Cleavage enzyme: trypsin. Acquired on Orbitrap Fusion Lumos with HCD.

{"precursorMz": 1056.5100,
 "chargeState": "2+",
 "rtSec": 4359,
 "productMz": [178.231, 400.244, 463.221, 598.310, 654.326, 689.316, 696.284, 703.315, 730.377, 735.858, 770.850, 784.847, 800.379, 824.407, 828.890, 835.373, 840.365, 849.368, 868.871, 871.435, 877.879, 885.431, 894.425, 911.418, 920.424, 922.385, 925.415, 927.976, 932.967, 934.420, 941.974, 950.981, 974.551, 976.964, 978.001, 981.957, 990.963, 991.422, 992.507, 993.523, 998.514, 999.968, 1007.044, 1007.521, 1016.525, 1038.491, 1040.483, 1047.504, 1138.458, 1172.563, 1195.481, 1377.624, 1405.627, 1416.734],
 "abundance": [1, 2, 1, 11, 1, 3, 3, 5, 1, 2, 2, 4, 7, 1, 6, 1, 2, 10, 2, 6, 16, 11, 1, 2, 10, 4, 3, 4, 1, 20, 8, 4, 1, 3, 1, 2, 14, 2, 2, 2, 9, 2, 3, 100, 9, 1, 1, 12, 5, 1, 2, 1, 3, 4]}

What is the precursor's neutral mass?
The m/z less the proton mass (1.00728), all multiplied by 2, is 2111.005 Da.

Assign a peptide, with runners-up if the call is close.
SRRES(ph)PESEGPIYEGLIL
ID confidence: 95%

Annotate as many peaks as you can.
400.244 = b3, 463.221 = int(IYEG), 598.310 = b5-H3PO4, 654.326 = b12-H3PO4++, 696.284 = b5, 703.315 = b12++, 735.858 = b13-H3PO4++, 784.847 = b13++, 800.379 = b14-H3PO4++, 824.407 = b7-H3PO4, 828.890 = b15-H3PO4++, 840.365 = b14-H2O++, 849.368 = b14++, 868.871 = b15-H2O++, 877.879 = b15++, 885.431 = b16-H3PO4++, 922.385 = b7, 925.415 = b16-H2O++, 934.420 = b16++, 941.974 = b17-H3PO4++, 981.957 = b17-H2O++, 990.963 = b17++, 1007.521 = precursor-H3PO4++, 1040.483 = b9-H3PO4, 1047.504 = precursor-H2O++, 1138.458 = b9, 1195.481 = b10, 1377.624 = a12, 1405.627 = b12, 1416.734 = y13